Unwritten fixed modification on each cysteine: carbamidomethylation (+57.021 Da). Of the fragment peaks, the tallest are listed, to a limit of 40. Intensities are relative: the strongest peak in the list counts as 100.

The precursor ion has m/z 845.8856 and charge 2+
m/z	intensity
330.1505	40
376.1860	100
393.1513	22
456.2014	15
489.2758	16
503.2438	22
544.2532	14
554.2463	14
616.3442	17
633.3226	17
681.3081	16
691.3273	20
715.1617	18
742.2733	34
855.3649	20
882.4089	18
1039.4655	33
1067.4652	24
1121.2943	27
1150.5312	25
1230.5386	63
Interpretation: FLDISDFDNYIGGQS
Chance of being right: 0.90
Close rivals: -
Calculated monoisotopic mass: 1689.7522 Da; Mass error: +2.6 ppm; Matched intensity: 45%; Bond coverage: 5 of 14; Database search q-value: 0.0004
Ion assignments:
330.1505	40	unknown
376.1860	100	b3+
393.1513	22	unknown
456.2014	15	unknown
489.2758	16	b4+
503.2438	22	unknown
544.2532	14	unknown
554.2463	14	unknown
616.3442	17	unknown
633.3226	17	unknown
681.3081	16	unknown
691.3273	20	b6+
715.1617	18	unknown
742.2733	34	unknown
855.3649	20	unknown
882.4089	18	unknown
1039.4655	33	a9+
1067.4652	24	b9+
1121.2943	27	unknown
1150.5312	25	unknown
1230.5386	63	b10+

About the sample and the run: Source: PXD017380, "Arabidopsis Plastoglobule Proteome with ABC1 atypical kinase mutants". The sample was taken from Arabidopsis thaliana. Experimental condition: strain: Col-0; time: 2.5 weeks growth; medium: soil, 16 hour photoperiod. The enzyme used for digestion was trypsin. What were the spectra measured on? Q Exactive.